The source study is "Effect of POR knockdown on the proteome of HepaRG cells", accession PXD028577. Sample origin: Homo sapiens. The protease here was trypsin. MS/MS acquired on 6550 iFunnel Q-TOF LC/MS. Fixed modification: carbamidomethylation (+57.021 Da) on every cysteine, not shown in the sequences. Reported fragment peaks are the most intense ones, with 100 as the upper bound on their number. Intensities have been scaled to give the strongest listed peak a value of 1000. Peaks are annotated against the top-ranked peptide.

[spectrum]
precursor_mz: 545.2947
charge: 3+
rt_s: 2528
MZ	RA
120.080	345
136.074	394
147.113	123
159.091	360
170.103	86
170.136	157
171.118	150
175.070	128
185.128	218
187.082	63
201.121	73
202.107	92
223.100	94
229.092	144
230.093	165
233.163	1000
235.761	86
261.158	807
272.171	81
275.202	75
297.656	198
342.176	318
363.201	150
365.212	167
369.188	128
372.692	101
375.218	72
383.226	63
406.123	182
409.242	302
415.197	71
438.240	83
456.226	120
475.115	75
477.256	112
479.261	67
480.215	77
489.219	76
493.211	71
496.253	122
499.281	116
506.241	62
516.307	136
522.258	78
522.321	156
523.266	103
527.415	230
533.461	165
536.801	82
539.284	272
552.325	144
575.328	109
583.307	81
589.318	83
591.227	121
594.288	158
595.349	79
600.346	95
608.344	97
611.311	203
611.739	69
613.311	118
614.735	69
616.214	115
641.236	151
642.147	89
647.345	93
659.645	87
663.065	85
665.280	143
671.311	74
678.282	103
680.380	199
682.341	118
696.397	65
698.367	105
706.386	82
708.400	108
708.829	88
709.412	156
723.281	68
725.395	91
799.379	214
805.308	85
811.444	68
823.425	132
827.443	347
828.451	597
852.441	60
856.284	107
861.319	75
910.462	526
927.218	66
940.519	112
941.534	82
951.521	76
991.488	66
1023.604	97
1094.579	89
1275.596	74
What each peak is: 136.074 = imm Y, 147.113 = y1, 159.091 = imm W, 229.092 = b2, 342.176 = b3, 383.226 = int. LPTA, 409.242 = y3, 415.197 = int. DWL, 522.258 = b5-H2O, 522.321 = y4, 539.284 = prec-H2O^3+, 589.318 = y10-H2O^2+, 594.288 = b6-NH3, 611.311 = b6, 706.386 = b7-H2O, 708.400 = y5, 823.425 = y6, 910.462 = y7, 1094.579 = y9
ID: NNLPTAISDWLYVK
How sure: 90%
Molecular formula: C76H116N18O22
Precursor mass error: +6.8 ppm
Intensity explained: 25%
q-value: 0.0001
Protein match: Flavin-containing monooxygenase 3 (FMO3, P31513)
Position in protein: 245-258
Residues whose order the peaks leave open: P4-T5, Y12-V13